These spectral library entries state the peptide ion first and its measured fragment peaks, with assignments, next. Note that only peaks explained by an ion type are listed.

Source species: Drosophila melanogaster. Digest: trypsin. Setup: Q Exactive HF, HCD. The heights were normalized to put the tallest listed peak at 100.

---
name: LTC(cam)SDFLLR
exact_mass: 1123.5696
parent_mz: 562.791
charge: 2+
mz: [86.097, 88.040, 120.081, 133.043, 175.119, 187.144, 197.128, 215.139, 262.086, 288.204, 401.289, 548.355, 663.383, 750.416, 910.445]
intensity: [100, 4, 27, 7, 35, 25, 4, 12, 4, 4, 4, 12, 11, 21, 25]
assignment: ["immonium L/I", "immonium D", "immonium F", "immonium C(cam)", "y1", "a2", "b2-H2O", "b2", "TC(cam) internal", "y2", "y3", "y4", "y5", "y6", "y7"]
Assignment confidence: very high

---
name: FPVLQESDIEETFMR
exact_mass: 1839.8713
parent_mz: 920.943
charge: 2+
mz: [175.118, 217.134, 245.129, 310.213, 344.196, 457.280, 812.353, 912.439, 925.448, 1127.517, 1238.549, 1256.549, 1384.623, 1497.677, 1596.756]
intensity: [23, 51, 83, 22, 49, 25, 12, 22, 37, 74, 15, 85, 73, 100, 22]
assignment: ["y1", "a2", "b2", "PVL internal", "b3", "b4", "y6", "precursor-NH3^2", "y7", "y9", "y10-H2O", "y10", "y11", "y12", "y13"]
Assignment confidence: very high

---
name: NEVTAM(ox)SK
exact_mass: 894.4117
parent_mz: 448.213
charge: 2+
mz: [72.082, 74.061, 84.045, 84.081, 87.056, 102.056, 129.103, 130.087, 147.113, 216.098, 226.082, 234.145, 244.093, 343.160, 381.182, 452.218, 489.267, 553.266, 588.336, 652.330]
intensity: [90, 8, 41, 100, 36, 30, 85, 43, 89, 73, 29, 47, 58, 9, 18, 31, 36, 52, 28, 24]
assignment: ["immonium V", "immonium T", "immonium E-H2O", "immonium K-NH3", "a1", "immonium E", "y1-H2O", "y1-NH3", "y1", "a2", "b2-H2O", "y2", "b2", "b3", "y3", "y4", "y5-CH4SO", "y5", "y6-CH4SO", "y6"]
Assignment confidence: very high

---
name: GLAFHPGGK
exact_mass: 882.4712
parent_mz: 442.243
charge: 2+
mz: [70.066, 84.082, 86.097, 110.072, 120.081, 129.102, 130.087, 143.118, 147.113, 157.134, 171.113, 185.129, 191.118, 204.135, 212.103, 219.113, 242.150, 261.157, 356.171, 357.185, 358.209, 495.267, 713.371]
intensity: [22, 19, 100, 16, 22, 19, 8, 48, 14, 3, 16, 2, 9, 2, 3, 3, 37, 2, 4, 3, 33, 4, 6]
assignment: ["immonium P", "immonium K-NH3", "immonium L/I", "immonium H", "immonium F", "y1-H2O", "y1-NH3", "a2", "y1", "LA-CO internal", "b2", "LA internal", "AF-CO internal", "y2", "PGG internal", "AF internal", "b3", "y3", "AFH internal", "y7^2", "y4", "y5", "y7"]
Assignment confidence: very high

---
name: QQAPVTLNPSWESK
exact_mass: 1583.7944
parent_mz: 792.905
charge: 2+
mz: [129.102, 130.086, 147.113, 159.092, 169.134, 197.127, 212.103, 234.144, 239.114, 240.098, 257.123, 280.165, 298.176, 310.151, 311.132, 328.162, 345.175, 363.186, 500.214, 506.267, 525.307, 549.268, 629.327, 636.306, 733.351, 783.901, 784.391, 834.445, 847.397, 960.467, 1061.529, 1160.605, 1240.601, 1257.647, 1328.682, 1334.652]
intensity: [17, 4, 14, 13, 42, 12, 6, 21, 45, 63, 31, 18, 8, 42, 23, 35, 5, 5, 13, 5, 12, 13, 14, 5, 100, 28, 23, 12, 37, 22, 49, 6, 5, 82, 22, 5]
assignment: ["y1-H2O", "y1-NH3", "y1", "immonium W", "PV-CO internal", "PV internal", "NP internal", "y2", "b2-H2O", "b2-NH3", "b2", "PVT-H2O internal", "PVT internal", "b3-H2O", "b3-NH3", "b3", "y3-H2O", "y3", "PSWE internal", "b5-H2O", "PVTLN internal", "y4", "y11^2", "y5", "y6", "precursor-H2O^2", "precursor-NH3^2", "b8-H2O", "y7", "y8", "y9", "y10", "y11-NH3", "y11", "y12", "b12-NH3"]
Assignment confidence: very high

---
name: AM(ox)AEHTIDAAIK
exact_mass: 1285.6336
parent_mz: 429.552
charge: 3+
mz: [110.072, 129.102, 130.086, 147.113, 155.082, 219.079, 258.109, 260.197, 320.133, 331.235, 338.145, 371.192, 402.271, 425.744, 434.748, 439.195, 517.301, 534.788, 731.434, 892.420, 956.411]
intensity: [46, 100, 85, 95, 27, 24, 28, 29, 6, 13, 18, 8, 29, 23, 23, 6, 39, 7, 32, 8, 7]
assignment: ["immonium H", "y1-H2O", "y1-NH3", "y1", "b2-CH4SO", "b2", "DAA internal", "y2", "b6-H2O^2", "y3", "AEH internal", "IDAA internal", "y4", "y8-H2O^2", "y8^2", "AEHT internal", "y5", "y10^2", "y7", "b9-CH4SO", "b9"]
Assignment confidence: very high